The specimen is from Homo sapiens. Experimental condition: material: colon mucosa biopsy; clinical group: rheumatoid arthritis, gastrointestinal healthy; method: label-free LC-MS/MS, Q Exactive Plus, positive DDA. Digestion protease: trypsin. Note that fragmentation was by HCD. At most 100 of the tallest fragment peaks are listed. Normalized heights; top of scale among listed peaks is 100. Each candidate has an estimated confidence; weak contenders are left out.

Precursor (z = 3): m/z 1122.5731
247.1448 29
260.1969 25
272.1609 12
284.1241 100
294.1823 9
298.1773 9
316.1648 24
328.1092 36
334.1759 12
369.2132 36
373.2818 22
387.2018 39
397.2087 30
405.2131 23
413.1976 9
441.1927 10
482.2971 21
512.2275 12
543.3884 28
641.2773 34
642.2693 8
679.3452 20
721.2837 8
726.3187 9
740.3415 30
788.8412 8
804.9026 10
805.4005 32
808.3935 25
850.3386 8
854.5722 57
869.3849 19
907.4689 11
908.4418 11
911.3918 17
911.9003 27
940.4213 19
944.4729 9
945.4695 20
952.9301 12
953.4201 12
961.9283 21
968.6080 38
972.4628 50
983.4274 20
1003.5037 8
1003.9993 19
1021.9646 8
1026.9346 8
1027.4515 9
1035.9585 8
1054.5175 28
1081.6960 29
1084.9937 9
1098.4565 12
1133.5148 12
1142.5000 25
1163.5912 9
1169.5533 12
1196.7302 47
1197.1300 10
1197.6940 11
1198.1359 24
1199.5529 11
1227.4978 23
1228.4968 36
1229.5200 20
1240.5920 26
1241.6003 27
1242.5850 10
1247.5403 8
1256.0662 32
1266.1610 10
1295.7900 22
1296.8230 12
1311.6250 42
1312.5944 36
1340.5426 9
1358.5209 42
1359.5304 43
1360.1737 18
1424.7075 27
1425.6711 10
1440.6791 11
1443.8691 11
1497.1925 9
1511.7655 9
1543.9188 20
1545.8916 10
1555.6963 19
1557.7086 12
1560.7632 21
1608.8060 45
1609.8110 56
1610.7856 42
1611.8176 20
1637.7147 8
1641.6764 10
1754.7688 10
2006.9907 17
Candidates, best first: {"FVSAIEGMHPNQEDHETFVDINPLTGIILK isolated at M+1": "probable"}
Mods: none
Matched intensity: 42%
Bonds covered: 18 of 29
Protein: Lysosome membrane protein 2 (SCARB2, Q14108)
Protein positions: 349-378
Organism: Homo sapiens
Stretches of unproven order: F1-V2, I5-H9, P10-Q12, H15-E16, P23-T25, G26-I27
Labelled peaks: 247.1448 b2; 260.1969 y2; 272.1609 int. SAI; 316.1648 b3-H2O; 334.1759 b3; 369.2132 int. PLTG; 373.2818 y3; 387.2018 b4-H2O; 405.2131 b4; 482.2971 int. PLTGI; 543.3884 y5; 854.5722 y8; 911.3918 b16(2+); 911.9003 b16(2+) isotope; 944.4729 a9; 945.4695 a9 isotope; 952.9301 b17-H2O(2+); 953.4201 b17-NH3(2+); 961.9283 b17(2+); 968.6080 y9; 972.4628 b9; 1026.9346 b18-NH3(2+); 1081.6960 y10; 1084.9937 b19(2+); 1133.5148 b20-H2O(2+); 1142.5000 b20(2+); 1196.7302 y11; 1197.1300 y21(2+); 1247.5403 b22-NH3(2+); 1256.0662 b22(2+); 1295.7900 y12; 1311.6250 b12; 1440.6791 b13; 1543.9188 y14; 1555.6963 b14; 1609.8110 b29(2+)